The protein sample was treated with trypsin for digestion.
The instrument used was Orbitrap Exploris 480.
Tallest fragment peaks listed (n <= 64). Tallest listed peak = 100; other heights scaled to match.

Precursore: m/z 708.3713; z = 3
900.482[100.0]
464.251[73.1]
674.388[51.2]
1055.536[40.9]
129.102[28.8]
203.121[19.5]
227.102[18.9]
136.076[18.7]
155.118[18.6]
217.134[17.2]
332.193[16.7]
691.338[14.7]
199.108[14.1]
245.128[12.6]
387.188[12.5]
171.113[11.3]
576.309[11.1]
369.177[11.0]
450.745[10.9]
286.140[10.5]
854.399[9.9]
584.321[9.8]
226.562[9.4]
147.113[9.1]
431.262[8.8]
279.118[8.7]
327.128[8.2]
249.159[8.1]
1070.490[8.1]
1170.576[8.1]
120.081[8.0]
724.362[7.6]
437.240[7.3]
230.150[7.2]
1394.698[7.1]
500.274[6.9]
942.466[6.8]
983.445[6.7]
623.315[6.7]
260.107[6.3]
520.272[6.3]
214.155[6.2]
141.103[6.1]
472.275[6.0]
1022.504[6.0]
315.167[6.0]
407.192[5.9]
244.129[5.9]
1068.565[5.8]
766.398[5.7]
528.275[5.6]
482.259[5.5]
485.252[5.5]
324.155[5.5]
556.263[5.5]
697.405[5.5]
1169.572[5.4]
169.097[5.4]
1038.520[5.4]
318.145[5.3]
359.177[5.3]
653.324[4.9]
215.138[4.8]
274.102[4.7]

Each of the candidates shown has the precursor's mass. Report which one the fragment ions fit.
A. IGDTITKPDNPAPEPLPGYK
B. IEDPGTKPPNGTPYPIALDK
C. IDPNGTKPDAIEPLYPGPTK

IGDTITKPDNPAPEPLPGYK, candidate A.

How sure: secure
Peak identities: y(1)-H2O (129.102), imm(Y) (136.076), PA-CO internal (141.103), y(1) (147.113), PA internal (169.097), b(2) (171.113), PE-CO internal (199.108), TI internal (215.138), PE internal (227.102), TK internal (230.150), GDT internal (274.102), b(3) (286.140), PGY internal (318.145), PEP internal (324.155), PDN internal (327.128), b(4)-H2O (369.177), b(4) (387.188), PEPL internal (437.240), y(8)^2 (450.745), y(4) (464.251), a(5) (472.275), b(5)-H2O (482.259), b(5) (500.274), b(10)^2 (528.275), y(6) (674.388), y(8) (900.482), b(10)-NH3 (1038.520), b(10) (1055.536), y(10) (1068.565), y(13) (1394.698)